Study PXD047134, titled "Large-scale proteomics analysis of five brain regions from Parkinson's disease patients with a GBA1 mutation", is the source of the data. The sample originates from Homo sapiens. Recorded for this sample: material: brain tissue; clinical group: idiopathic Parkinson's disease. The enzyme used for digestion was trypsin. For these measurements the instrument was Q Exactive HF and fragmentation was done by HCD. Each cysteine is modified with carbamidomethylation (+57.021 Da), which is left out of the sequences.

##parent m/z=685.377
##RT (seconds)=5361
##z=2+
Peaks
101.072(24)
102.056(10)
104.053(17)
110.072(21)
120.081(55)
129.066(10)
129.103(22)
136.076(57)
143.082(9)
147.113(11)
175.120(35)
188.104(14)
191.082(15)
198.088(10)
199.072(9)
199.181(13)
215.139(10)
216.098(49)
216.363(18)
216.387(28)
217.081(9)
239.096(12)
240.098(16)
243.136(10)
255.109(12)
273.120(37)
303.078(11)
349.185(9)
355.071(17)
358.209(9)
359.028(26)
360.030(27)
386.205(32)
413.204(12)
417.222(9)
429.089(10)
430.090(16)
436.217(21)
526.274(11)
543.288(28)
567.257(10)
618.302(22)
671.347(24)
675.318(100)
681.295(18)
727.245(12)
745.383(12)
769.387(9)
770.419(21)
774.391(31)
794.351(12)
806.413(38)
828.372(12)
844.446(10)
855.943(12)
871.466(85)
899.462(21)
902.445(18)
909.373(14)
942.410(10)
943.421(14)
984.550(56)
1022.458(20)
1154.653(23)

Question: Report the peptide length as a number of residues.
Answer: It contains 13 residues.

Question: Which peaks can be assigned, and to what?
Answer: 101.072 is immonium Q, 175.120 is y1, 188.104 is a2, 198.088 is b2-H2O, 199.072 is b2-NH3, 216.098 is b2, 255.109 is b3-H2O, 273.120 is b3, 358.209 is a4, 386.205 is b4, 543.288 is y5, 671.347 is y6, 770.419 is y7, 871.466 is y8, 984.550 is y9, 1154.653 is y11

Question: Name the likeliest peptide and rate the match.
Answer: NTGLITVQGPVDR
Reliability: 99%
Likely also present: GGHMDDGGYSMNFNMSSSR, charge 3, m/z 683.94; its peaks: 349.185 is y3, 436.217 is y4, 567.257 is y5, 727.245 is b8, 828.372 is y7, 942.410 is y8